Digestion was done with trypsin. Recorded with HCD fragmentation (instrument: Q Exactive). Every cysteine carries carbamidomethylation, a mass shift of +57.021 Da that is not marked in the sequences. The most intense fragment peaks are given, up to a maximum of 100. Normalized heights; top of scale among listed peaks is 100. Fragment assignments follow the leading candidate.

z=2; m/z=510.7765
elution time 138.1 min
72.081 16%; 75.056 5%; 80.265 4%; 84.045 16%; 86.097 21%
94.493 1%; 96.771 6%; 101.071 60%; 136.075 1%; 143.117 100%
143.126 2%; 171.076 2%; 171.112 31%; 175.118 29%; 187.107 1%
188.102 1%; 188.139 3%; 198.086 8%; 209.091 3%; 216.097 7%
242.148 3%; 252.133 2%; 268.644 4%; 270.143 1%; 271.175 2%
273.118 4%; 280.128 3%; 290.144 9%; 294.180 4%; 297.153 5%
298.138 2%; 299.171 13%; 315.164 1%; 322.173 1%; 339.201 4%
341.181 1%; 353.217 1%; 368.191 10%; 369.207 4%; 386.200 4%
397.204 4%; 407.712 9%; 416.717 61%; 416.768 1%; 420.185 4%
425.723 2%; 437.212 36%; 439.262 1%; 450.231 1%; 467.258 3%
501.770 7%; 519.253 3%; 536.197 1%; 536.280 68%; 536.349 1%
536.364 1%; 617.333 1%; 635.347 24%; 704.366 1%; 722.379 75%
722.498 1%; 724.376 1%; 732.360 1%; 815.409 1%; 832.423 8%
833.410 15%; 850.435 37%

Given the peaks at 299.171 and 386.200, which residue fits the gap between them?
A gap of 87.029 fits serine (S), residue mass 87.032.

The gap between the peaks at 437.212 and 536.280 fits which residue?
Observed difference: 99.068. Matching residue: valine (V). Residue mass: 99.068.

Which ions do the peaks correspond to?
- y1, 175.118
- y2, 290.144
- y3, 437.212
- y4, 536.280
- y4++, 268.644
- y5, 635.347
- y6, 722.379
- y7, 850.435
- y7++, 425.723
- b2, 171.112
- b3, 299.171
- b4, 386.200
- y2-NH3, 273.118
- y3-NH3, 420.185
- y4-NH3, 519.253
- y5-H2O, 617.333
- y6-H2O, 704.366
- y7-H2O, 832.423
- y7-NH3, 833.410
- y7-H2O++, 416.717
- b4-H2O, 368.191
- b5-H2O, 467.258
- a2, 143.117
- a3, 271.175
- p-H2O++, 501.770
- internal SV, 187.107
- internal QS-CO, 188.102
- internal QS-H2O, 198.086
- internal QS, 216.097
- internal IQ, 242.148
- internal QSV-H2O, 297.153
- internal QSV, 315.164
- V immonium, 72.081
- Q-NH3 immonium, 84.045
- L/I immonium, 86.097
- Q immonium, 101.071

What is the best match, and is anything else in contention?
GIQSVVFDR (0.99)

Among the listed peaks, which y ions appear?
y1, y2, y3, y4, y5, y6 and y7.